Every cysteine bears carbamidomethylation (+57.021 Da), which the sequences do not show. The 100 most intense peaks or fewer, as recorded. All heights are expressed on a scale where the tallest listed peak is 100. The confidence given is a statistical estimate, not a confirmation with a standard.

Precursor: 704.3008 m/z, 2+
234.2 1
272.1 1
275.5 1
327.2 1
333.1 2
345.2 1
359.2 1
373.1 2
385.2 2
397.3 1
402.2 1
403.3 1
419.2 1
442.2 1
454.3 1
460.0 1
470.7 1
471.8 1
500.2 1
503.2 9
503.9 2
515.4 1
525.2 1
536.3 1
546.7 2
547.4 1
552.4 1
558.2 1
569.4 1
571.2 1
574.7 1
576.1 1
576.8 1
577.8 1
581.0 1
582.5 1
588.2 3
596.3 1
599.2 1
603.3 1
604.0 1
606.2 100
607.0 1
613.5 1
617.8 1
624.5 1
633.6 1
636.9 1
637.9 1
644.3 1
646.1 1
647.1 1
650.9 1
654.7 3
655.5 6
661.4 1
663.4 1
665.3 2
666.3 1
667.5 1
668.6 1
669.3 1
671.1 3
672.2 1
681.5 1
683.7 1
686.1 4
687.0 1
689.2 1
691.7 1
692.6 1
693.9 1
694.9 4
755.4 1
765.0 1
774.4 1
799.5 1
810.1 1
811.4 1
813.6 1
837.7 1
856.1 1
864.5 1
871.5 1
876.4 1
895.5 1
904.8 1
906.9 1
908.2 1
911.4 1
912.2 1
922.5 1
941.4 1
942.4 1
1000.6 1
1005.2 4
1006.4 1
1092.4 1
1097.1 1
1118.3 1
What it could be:
#1 TDVSPPS[+79.9663]PQM[+15.9949]PR [very likely]
Formula: C55H91N16O23PS | Calculated mass: 1406.5901 Da | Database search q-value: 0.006 | Species: Mus musculus | Precursor neutral mass: 1406.587 Da | Stretches of unproven order: T1-S4, P5-R12
Explained peaks: y8 (1005.2) | y8++ (503.2) | y8 iso1 (1006.4)

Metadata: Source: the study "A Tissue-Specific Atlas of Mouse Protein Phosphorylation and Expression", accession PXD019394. The sample was taken from Mus musculus. Sample details: run type: fraction series; material: testis; extract: phosphopeptides, SCX-IMAC enrichment; fraction: 4. Proteins were subjected to digestion with trypsin. Peptides were fragmented with CID and the spectra were recorded on LTQ Orbitrap. Fragment masses are of low resolution, good to about 0.5 m/z.